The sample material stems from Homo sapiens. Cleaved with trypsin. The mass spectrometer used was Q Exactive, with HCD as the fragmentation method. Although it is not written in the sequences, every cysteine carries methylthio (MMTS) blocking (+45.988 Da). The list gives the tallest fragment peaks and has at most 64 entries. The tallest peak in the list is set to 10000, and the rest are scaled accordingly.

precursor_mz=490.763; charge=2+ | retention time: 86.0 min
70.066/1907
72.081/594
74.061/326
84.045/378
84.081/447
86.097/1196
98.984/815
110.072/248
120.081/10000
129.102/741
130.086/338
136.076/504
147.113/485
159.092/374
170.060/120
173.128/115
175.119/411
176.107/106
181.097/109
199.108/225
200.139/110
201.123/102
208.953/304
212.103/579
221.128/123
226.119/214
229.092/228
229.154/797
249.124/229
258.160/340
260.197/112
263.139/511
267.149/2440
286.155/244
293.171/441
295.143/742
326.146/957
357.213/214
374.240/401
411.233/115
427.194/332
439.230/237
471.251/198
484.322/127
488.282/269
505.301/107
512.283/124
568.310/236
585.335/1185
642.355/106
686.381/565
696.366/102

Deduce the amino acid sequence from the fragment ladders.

Precursor m/z 490.763, charge 2+, neutral mass 979.511 Da.

y series read C-terminus first; origin at water plus a proton (19.018):
y1 147.113: +128.095 = K
y2 260.197: +113.084 = L/I
y3 374.240: +114.043 = N
y4 488.282: +114.042 = N
y5 585.335: +97.053 = P
y6 686.381: +101.046 = T
Taking the last y ion from MH+ leaves 294.14 = possibly F + F

That gives [294.14]TPNNLK; these steps do not settle the rest. Each L may be isoleucine.

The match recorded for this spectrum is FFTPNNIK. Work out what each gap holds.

Gap 294.14 -> FF (294.137)
Calculated mass 979.513 Da; observed 979.511 Da.

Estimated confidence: 99%
Labelled peaks: 70.07 P immonium; 74.06 T immonium; 84.08 K-NH3 immonium; 86.10 L/I immonium; 120.08 F immonium; 129.10 y_1-H2O; 130.09 y_1-NH3; 147.11 y_1; 181.10 internal TP-H2O; 199.11 internal TP; 212.10 internal PN; 221.13 internal FT-CO; 229.09 internal NN; 249.12 internal FT; 260.20 y_2; 267.15 a_2; 293.17 y_5 2+; 295.14 b_2; 326.15 internal PNN; 357.21 y_3-NH3; 374.24 y_3; 427.19 internal TPNN; 439.23 internal PNNI; 471.25 y_4-NH3; 488.28 y_4; 568.31 y_5-NH3; 585.34 y_5; 686.38 y_6